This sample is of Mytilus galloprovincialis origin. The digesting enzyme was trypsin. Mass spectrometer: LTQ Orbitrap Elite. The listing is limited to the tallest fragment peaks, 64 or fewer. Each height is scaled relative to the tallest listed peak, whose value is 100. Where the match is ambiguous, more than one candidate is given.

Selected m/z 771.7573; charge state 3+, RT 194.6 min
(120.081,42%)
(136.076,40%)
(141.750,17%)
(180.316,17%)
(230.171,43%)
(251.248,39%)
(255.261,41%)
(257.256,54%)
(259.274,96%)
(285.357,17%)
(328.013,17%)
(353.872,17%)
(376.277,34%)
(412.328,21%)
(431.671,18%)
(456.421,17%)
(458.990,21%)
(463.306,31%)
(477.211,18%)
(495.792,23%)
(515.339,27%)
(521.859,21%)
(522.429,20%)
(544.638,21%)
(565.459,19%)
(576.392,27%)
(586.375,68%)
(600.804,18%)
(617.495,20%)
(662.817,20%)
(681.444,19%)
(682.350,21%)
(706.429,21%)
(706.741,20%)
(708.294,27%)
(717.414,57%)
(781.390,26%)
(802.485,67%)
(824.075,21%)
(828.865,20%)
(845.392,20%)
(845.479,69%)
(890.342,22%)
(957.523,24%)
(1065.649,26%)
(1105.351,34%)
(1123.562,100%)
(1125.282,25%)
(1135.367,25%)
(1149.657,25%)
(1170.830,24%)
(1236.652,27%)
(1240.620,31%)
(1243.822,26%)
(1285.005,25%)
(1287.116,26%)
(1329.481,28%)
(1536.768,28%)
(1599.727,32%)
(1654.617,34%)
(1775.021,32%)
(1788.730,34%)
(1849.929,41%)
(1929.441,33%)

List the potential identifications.
(tmt)-LATAMAGYDLFQPEISK(tmt), probability 99%

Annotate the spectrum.
y1 at 376.28; y2 at 463.31; y3 at 576.39; y5 at 802.49; b3 at 515.34; b4 at 586.38; b5 at 717.41; b7 at 845.48; b9 at 1123.56; b10 at 1236.65; immonium F at 120.08; immonium Y at 136.08; tag ion at 230.17

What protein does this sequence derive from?
Dynein axonemal heavy chain 7 (MGAL_10B016039, A0A8B6FCI2), residues 2335 to 2351.

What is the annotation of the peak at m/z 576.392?
Identity of m/z 576.392: y3 - the last 3 residues (ISK), charge 1+.

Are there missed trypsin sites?
Count: 0.